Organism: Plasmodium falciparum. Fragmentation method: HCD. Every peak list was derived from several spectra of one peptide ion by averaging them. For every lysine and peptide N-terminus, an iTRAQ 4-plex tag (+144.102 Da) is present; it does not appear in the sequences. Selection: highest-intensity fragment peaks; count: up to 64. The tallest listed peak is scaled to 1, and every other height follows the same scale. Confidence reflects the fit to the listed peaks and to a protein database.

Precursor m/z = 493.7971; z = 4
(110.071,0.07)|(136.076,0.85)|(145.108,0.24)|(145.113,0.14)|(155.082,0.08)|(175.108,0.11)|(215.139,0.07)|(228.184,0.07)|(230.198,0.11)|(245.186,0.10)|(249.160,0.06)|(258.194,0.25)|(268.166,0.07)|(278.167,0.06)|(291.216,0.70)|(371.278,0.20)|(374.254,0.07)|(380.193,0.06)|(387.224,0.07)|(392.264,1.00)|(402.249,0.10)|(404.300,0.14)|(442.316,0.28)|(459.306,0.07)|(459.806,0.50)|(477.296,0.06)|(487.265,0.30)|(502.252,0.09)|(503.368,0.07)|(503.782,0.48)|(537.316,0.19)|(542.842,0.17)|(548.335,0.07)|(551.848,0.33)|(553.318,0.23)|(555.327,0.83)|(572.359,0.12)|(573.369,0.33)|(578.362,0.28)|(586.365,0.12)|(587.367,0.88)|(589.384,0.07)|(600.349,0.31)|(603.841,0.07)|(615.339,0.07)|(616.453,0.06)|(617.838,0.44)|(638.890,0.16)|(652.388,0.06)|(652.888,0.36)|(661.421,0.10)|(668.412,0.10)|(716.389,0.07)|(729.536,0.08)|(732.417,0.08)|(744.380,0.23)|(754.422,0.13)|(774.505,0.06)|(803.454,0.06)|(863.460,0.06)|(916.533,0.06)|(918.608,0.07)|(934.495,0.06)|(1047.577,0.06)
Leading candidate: IIAFGKPSAMIYTK
Confidence in the match: 99%
Molecular formula: C85[13C]9H154N19[15N]3O21S; Theoretical neutral mass: 1971.1593 Da; Matched intensity: 60%; Cleavages seen: 11 of 13
Fragment ions: 291.216 [y1 +K], 392.264 [y2 +T], 555.327 [y3 +Y], 278.167 [y3++], 668.412 [y4 +I], 258.194 [b1 +I], 371.278 [b2 +I], 442.316 [b3 +A], 589.384 [b4 +F], 918.608 [b6 +GK], 459.806 [b6++], 551.848 [b8++ +PS], 587.367 [b9++ +A], 652.888 [b10++ +M], 374.254 [y2-H2O], 537.316 [y3-H2O], 542.842 [b8-H2O++], 578.362 [b9-H2O++], 230.198 [a1], 477.296 [int. FGK], 548.335 [int. AFGK], 136.076 [imm. Y], 145.108 [tag ion]